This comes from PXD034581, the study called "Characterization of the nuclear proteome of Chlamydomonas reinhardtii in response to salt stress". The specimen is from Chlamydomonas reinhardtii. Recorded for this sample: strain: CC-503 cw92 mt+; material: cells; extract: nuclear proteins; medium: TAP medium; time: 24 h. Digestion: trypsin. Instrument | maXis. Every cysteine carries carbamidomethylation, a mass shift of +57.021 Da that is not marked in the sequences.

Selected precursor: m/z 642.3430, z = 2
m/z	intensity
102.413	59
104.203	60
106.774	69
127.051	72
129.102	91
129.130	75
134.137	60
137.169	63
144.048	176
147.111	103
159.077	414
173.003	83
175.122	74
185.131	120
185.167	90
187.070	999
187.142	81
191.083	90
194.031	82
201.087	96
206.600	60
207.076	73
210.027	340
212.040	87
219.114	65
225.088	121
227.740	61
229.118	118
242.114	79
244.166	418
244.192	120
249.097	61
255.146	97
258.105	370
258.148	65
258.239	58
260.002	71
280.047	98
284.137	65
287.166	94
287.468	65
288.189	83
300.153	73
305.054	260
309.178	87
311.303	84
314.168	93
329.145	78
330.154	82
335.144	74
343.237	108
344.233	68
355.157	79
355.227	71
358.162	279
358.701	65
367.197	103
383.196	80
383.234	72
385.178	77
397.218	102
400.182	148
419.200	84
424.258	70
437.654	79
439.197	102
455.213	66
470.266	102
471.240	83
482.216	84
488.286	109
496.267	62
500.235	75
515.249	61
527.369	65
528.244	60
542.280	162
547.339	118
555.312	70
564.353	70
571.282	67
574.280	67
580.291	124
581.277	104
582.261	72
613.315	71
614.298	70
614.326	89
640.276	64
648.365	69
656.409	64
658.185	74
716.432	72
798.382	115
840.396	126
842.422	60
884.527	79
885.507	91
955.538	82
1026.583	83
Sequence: DAAAADLELAVPK
Confidence: secure, 99%
Next best: nothing close
Modified residues: none | Calculated monoisotopic mass: 1282.6769 Da | Error: -4.2 ppm | Bond coverage: 8 of 12 | Neutral mass: 1282.671 Da | Order not fixed by the main ion series: D1-A2, D6-L7, E8-A10
Annotated peaks:
y(1)	147.111
y(2)	244.166
y(3)	343.237
y(6)	656.409
y(9)	955.538
y(10)	1026.583
b(2)	187.070
b(3)	258.105
b(4)	329.145
b(5)	400.182
y(1)-H2O	129.102
a(2)	159.077
internal ADL	300.153
internal ELA	314.168
internal DLE	358.162